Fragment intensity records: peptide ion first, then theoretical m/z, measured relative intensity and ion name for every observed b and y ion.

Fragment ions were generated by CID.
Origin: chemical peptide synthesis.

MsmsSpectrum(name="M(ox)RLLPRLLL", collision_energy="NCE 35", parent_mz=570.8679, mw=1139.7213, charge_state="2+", peak_mz=np.array([245.186, 304.144, 306.216, 314.186, 358.270, 362.758, 392.237, 417.228, 419.300, 448.779, 497.350, 505.321, 514.371, 530.312, 611.424, 627.365, 724.508, 783.466, 837.592, 896.550, 993.693, 1009.634]), intensity=np.array([7, 5, 1, 1, 1, 1, 22, 8, 1, 10, 14, 52, 100, 39, 33, 1, 18, 1, 43, 1, 2, 1]), annotation=["y2", "b2", "y5(2+)", "b5(2+)", "y3", "y6(2+)", "b6(2+)", "b3", "y7(2+)", "b7(2+)", "y8(2+)", "b8(2+)", "y4", "b4", "y5", "b5", "y6", "b6", "y7", "b7", "y8", "b8"])

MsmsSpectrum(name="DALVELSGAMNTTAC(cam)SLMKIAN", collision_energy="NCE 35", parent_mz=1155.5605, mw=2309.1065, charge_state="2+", peak_mz=np.array([399.224, 445.277, 528.266, 576.317, 641.350, 662.323, 689.401, 728.383, 763.362, 776.433, 785.404, 835.389, 856.441, 936.464, 956.452, 987.482, 997.473, 1005.987, 1007.501, 1054.015, 1062.529, 1089.534, 1098.047, 1101.525, 1108.549, 1202.572, 1209.597, 1303.620, 1323.640, 1374.657, 1454.680, 1525.717, 1534.688, 1582.739, 1621.720, 1669.771, 1734.804, 1782.855, 1865.844, 1911.897, 1993.939]), intensity=np.array([2, 7, 3, 4, 8, 1, 3, 8, 1, 8, 3, 1, 20, 13, 3, 17, 21, 4, 15, 50, 4, 100, 7, 8, 9, 12, 8, 5, 16, 7, 12, 4, 9, 10, 3, 8, 6, 3, 14, 2, 5]), annotation=["b4", "y4", "b5", "y5", "b6", "y12(2+)", "y6", "b7", "y14(2+)", "y7", "b8", "y16(2+)", "b9", "y8", "y18(2+)", "b10", "b19(2+)", "y19(2+)", "y9", "b20(2+)", "y20(2+)", "b21(2+)", "y21(2+)", "b11", "y10", "b12", "y11", "b13", "y12", "b14", "y13", "y14", "b15", "y15", "b16", "y16", "b17", "y17", "b18", "y18", "b19"])

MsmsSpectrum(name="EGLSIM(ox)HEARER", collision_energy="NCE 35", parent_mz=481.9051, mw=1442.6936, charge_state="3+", peak_mz=np.array([175.119, 187.071, 230.635, 266.154, 300.155, 304.162, 330.675, 387.187, 399.204, 457.208, 460.263, 472.722, 492.726, 500.271, 529.264, 570.777, 572.780, 629.322, 635.298, 647.307, 657.833, 660.342, 784.366, 797.401, 913.408, 944.437, 984.445, 1140.547]), intensity=np.array([21, 6, 1, 49, 5, 1, 7, 4, 20, 8, 8, 100, 1, 1, 40, 2, 79, 21, 22, 1, 8, 3, 1, 1, 1, 1, 1, 1]), annotation=["y1", "b2", "y3(2+)", "y4(2+)", "b3", "y2", "y5(2+)", "b4", "y6(2+)", "b8(2+)", "y3", "y7(2+)", "b9(2+)", "b5", "y8(2+)", "b10(2+)", "y9(2+)", "y10(2+)", "b11(2+)", "b6", "y11(2+)", "y5", "b7", "y6", "b8", "y7", "b9", "b10"])

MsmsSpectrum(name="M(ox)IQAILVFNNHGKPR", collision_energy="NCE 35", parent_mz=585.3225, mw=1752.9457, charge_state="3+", peak_mz=np.array([175.119, 229.148, 261.127, 272.172, 297.677, 389.185, 400.267, 411.720, 457.288, 460.222, 485.254, 534.789, 573.307, 591.331, 594.347, 647.873, 649.340, 677.850, 683.391, 686.391, 708.390, 741.898, 747.420, 785.459, 790.424, 803.962, 822.433, 932.527, 969.501, 1046.570, 1068.570, 1181.654, 1294.738]), intensity=np.array([1, 1, 5, 2, 1, 7, 1, 3, 3, 4, 10, 10, 8, 5, 1, 18, 2, 1, 35, 2, 2, 1, 100, 1, 1, 3, 1, 1, 1, 1, 1, 1, 1]), annotation=["y1", "y4(2+)", "b2", "y2", "y5(2+)", "b3", "y3", "y7(2+)", "y4", "b4", "y8(2+)", "y9(2+)", "b5", "y10(2+)", "y5", "y11(2+)", "b11(2+)", "b12(2+)", "y12(2+)", "b6", "y6", "b13(2+)", "y13(2+)", "b7", "b14(2+)", "y14(2+)", "y7", "b8", "y8", "b9", "y9", "y10", "y11"])

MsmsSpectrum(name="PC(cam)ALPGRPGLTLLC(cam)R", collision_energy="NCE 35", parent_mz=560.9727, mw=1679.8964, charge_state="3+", peak_mz=np.array([168.078, 175.119, 258.091, 281.163, 329.128, 335.150, 376.697, 388.228, 425.224, 442.212, 448.234, 453.734, 465.266, 510.276, 539.265, 543.316, 560.800, 571.827, 596.286, 617.342, 620.353, 662.365, 673.884, 676.895, 712.414, 752.387, 753.900, 775.449, 792.429, 832.471, 849.440, 929.524, 1120.593, 1346.761]), intensity=np.array([1, 1, 11, 1, 14, 1, 4, 1, 1, 12, 1, 1, 1, 1, 2, 6, 1, 3, 1, 1, 89, 3, 1, 30, 100, 1, 1, 1, 41, 1, 1, 3, 1, 1]), annotation=["y2(2+)", "y1", "b2", "y4(2+)", "b3", "y2", "b7(2+)", "y6(2+)", "b8(2+)", "b4", "y3", "b9(2+)", "y8(2+)", "b10(2+)", "b5", "y9(2+)", "b11(2+)", "y10(2+)", "b6", "b12(2+)", "y11(2+)", "y5", "b13(2+)", "y12(2+)", "y13(2+)", "b7", "b14(2+)", "y6", "y14(2+)", "y7", "b8", "y8", "b11", "b13"])

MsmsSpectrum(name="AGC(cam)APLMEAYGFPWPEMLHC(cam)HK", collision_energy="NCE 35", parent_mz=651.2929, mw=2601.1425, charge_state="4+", peak_mz=np.array([232.120, 284.172, 289.096, 291.134, 351.165, 360.134, 413.192, 413.197, 444.202, 445.543, 457.186, 477.718, 513.573, 526.244, 567.927, 570.270, 581.261, 591.606, 619.284, 634.620, 667.810, 678.300, 694.345, 701.311, 741.344, 748.346, 769.855, 772.025, 819.353, 825.369, 825.386, 830.354, 851.387, 886.905, 901.391, 951.427, 954.428, 1016.947, 1051.481, 1064.454, 1073.489, 1121.475, 1157.534, 1159.996, 1268.544]), intensity=np.array([1, 1, 2, 1, 2, 5, 1, 1, 1, 4, 1, 2, 1, 4, 16, 10, 3, 7, 6, 19, 34, 5, 1, 9, 23, 14, 100, 10, 1, 6, 6, 17, 72, 23, 21, 9, 1, 1, 1, 1, 1, 5, 1, 1, 1]), annotation=["y5(3+)", "y2", "b3", "y4(2+)", "y8(3+)", "b4", "y9(3+)", "y6(2+)", "y3", "y10(3+)", "b5", "y7(2+)", "y12(3+)", "y8(2+)", "y13(3+)", "b6", "y4", "y14(3+)", "y9(2+)", "y15(3+)", "y10(2+)", "y16(3+)", "y5", "b7", "y11(2+)", "y18(3+)", "y12(2+)", "y19(3+)", "b21(3+)", "y20(3+)", "y6", "b8", "y13(2+)", "y14(2+)", "b9", "y15(2+)", "y7", "y16(2+)", "y8", "b10", "y17(2+)", "b11", "y19(2+)", "b20(2+)", "b12"])

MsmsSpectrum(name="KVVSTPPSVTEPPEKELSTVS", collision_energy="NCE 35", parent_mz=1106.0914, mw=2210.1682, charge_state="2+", peak_mz=np.array([327.239, 393.198, 414.271, 515.319, 563.311, 608.309, 612.372, 635.325, 708.367, 709.424, 724.885, 763.420, 788.933, 796.456, 800.409, 848.936, 853.454, 892.462, 895.525, 899.459, 909.996, 942.975, 953.512, 989.515, 992.510, 996.572, 1004.036, 1053.570, 1086.568, 1125.615, 1215.610, 1222.668, 1316.658, 1319.721, 1415.726, 1448.763, 1502.758, 1576.858, 1599.811, 1696.864, 1705.901, 1797.912, 1818.985, 1884.944, 1984.012]), intensity=np.array([1, 1, 2, 14, 1, 1, 3, 1, 2, 1, 1, 5, 1, 3, 1, 7, 4, 3, 12, 3, 17, 1, 12, 3, 3, 8, 14, 100, 55, 51, 3, 2, 8, 1, 2, 7, 2, 3, 5, 46, 2, 3, 1, 5, 1]), annotation=["b3", "y4", "b4", "b5", "b11(2+)", "y11(2+)", "b6", "y6", "y13(2+)", "b7", "b14(2+)", "y7", "b15(2+)", "b8", "y15(2+)", "y16(2+)", "b16(2+)", "y8", "b9", "y17(2+)", "b17(2+)", "y18(2+)", "b18(2+)", "y9", "y19(2+)", "b10", "b19(2+)", "b20(2+)", "y10", "b11", "y11", "b12", "y12", "b13", "y13", "b14", "y14", "b15", "y15", "y16", "b16", "y17", "b17", "y18", "y19"])

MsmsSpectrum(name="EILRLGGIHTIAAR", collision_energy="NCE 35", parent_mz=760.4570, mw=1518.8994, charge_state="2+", peak_mz=np.array([243.134, 246.156, 317.193, 356.218, 370.227, 391.238, 430.277, 448.259, 495.298, 504.801, 512.319, 531.325, 545.822, 582.852, 602.364, 625.403, 637.883, 639.394, 668.384, 673.401, 682.425, 695.936, 781.468, 838.489, 852.530, 895.511, 989.589, 1008.595, 1090.637, 1164.696, 1203.721, 1274.758, 1277.780, 1345.795, 1390.864]), intensity=np.array([5, 1, 7, 3, 2, 2, 8, 3, 17, 13, 20, 17, 6, 11, 15, 8, 19, 11, 33, 20, 20, 100, 8, 14, 27, 39, 12, 44, 4, 3, 6, 4, 3, 16, 2]), annotation=["b2", "y2", "y3", "b3", "b7(2+)", "y7(2+)", "y4", "y9(2+)", "b9(2+)", "y10(2+)", "b4", "y5", "b10(2+)", "y11(2+)", "b11(2+)", "b5", "b12(2+)", "y12(2+)", "y6", "b13(2+)", "b6", "y13(2+)", "y7", "y8", "b8", "y9", "b9", "y10", "b10", "y11", "b11", "b12", "y12", "b13", "y13"])

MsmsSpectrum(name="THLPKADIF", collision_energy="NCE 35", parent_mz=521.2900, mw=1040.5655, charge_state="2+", peak_mz=np.array([166.086, 225.129, 239.114, 279.170, 289.176, 297.168, 345.695, 352.198, 382.208, 394.197, 402.237, 438.751, 449.251, 465.234, 470.766, 577.346, 593.329, 648.383, 690.382, 763.410, 803.466, 876.494]), intensity=np.array([16, 1, 55, 9, 1, 1, 1, 75, 12, 3, 2, 65, 2, 4, 16, 2, 3, 1, 100, 13, 75, 20]), annotation=["y1", "b4(2+)", "b2", "y2", "b5(2+)", "y5(2+)", "y6(2+)", "b3", "b7(2+)", "y3", "y7(2+)", "b8(2+)", "b4", "y4", "y8(2+)", "b5", "y5", "b6", "y6", "b7", "y7", "b8"])

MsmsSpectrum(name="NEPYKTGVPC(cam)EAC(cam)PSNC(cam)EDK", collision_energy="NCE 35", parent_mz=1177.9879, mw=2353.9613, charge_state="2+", peak_mz=np.array([341.146, 391.182, 504.209, 551.213, 605.229, 632.304, 638.287, 665.256, 673.806, 733.352, 733.771, 752.288, 753.821, 802.348, 811.816, 849.341, 862.340, 889.441, 926.387, 982.900, 986.494, 1007.919, 1009.371, 1056.445, 1080.408, 1104.935, 1146.525, 1209.451, 1275.567, 1346.604, 1369.482, 1466.534, 1506.635, 1565.603, 1603.688, 1622.624, 1723.672, 1804.763, 1851.767]), intensity=np.array([1, 1, 1, 3, 1, 1, 1, 2, 1, 4, 4, 2, 1, 1, 1, 24, 2, 32, 4, 1, 2, 3, 11, 51, 6, 6, 3, 2, 4, 4, 2, 100, 10, 3, 1, 15, 13, 1, 2]), annotation=["b3", "y3", "b4", "y4", "y10(2+)", "b5", "b11(2+)", "y5", "b12(2+)", "b6", "y12(2+)", "y6", "b13(2+)", "b14(2+)", "y14(2+)", "y7", "y15(2+)", "b8", "y16(2+)", "b17(2+)", "b9", "y17(2+)", "y8", "y18(2+)", "y9", "b19(2+)", "b10", "y10", "b11", "b12", "y11", "y12", "b13", "y13", "b14", "y14", "y15", "b16", "y16"])

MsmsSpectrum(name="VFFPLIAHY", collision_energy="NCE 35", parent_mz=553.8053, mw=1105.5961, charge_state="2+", peak_mz=np.array([182.081, 247.144, 308.676, 319.140, 357.203, 390.177, 394.213, 430.737, 463.268, 491.265, 503.261, 504.271, 604.349, 616.345, 713.398, 717.433, 788.471, 860.466, 925.529, 1007.535]), intensity=np.array([1, 49, 1, 2, 4, 5, 31, 71, 4, 1, 4, 2, 2, 3, 100, 4, 1, 85, 1, 3]), annotation=["y1", "b2", "y5(2+)", "y2", "y6(2+)", "y3", "b3", "y7(2+)", "b8(2+)", "b4", "y4", "y8(2+)", "b5", "y5", "y6", "b6", "b7", "y7", "b8", "y8"])